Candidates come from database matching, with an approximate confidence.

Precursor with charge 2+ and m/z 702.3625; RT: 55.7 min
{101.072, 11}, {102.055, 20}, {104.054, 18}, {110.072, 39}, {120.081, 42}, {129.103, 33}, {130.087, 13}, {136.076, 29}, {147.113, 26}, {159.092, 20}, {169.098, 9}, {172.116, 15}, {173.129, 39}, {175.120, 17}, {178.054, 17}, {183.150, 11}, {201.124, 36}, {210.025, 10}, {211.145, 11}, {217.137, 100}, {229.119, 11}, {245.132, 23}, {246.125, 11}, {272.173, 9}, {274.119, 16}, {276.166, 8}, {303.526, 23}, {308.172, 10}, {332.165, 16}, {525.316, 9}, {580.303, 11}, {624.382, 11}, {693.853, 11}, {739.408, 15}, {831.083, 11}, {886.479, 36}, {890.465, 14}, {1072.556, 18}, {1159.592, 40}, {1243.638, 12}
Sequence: MISWFDVAHGIK
ID confidence: near certain, 99%
Lower-ranked matches: n/a
Elemental formula: C66H98N16O16S; Calculated monoisotopic mass: 1402.7067 Da; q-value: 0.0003; Order taken from the database: M1-I2, A8-I11
Fragment ions:
  104.05 immonium M
  110.07 immonium H
  120.08 immonium F
  129.10 y1-H2O
  130.09 y1-NH3
  147.11 y1
  159.09 immonium W
  173.13 IS-CO internal
  201.12 IS internal
  217.14 a2
  245.13 b2
  246.13 SW-CO internal
  274.12 SW internal
  308.17 VAH internal
  332.17 b3
  525.32 y5
  580.30 y10²⁺
  624.38 y6
  693.85 p-NH3²⁺
  739.41 y7
  886.48 y8
  1072.56 y9
  1159.59 y10

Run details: The sample material stems from Cohnella sp. Recorded for this sample: strain: 56 VKM B-36720; genome: JAZDQE000000000; material: culture supernatant (secretome); extract: in-gel tryptic digest. Protein digestion was performed with trypsin. Acquisition details: instrument Q Exactive HF, fragmentation HCD.